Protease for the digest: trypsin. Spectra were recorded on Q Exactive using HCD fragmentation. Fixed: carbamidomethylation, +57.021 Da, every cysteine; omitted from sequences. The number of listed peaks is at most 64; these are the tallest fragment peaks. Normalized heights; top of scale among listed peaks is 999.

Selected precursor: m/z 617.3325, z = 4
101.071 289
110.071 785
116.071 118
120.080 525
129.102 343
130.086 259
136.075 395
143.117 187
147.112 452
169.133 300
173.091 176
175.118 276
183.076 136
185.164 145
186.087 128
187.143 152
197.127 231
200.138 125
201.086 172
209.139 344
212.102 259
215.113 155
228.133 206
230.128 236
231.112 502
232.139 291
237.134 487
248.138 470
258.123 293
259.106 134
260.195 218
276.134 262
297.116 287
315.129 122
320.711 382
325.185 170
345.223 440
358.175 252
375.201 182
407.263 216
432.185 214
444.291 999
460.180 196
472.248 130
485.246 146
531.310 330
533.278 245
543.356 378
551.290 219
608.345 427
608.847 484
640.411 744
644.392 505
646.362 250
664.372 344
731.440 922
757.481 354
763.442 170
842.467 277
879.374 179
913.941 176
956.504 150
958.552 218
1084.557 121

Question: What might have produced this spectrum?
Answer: HVNLSLVANPSHLEAEDPVVLGR (secure)

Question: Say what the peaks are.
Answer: 110.07 [immonium H], 175.12 [y1], 209.14 [a2], 215.11 [y2-NH3], 232.14 [y2], 237.13 [b2], 320.71 [y6++], 345.22 [y3], 444.29 [y4], 533.28 [b5-H2O], 543.36 [y5], 551.29 [b5], 640.41 [y6], 646.36 [b6-H2O], 664.37 [b6], 763.44 [b7], 1084.56 [y10]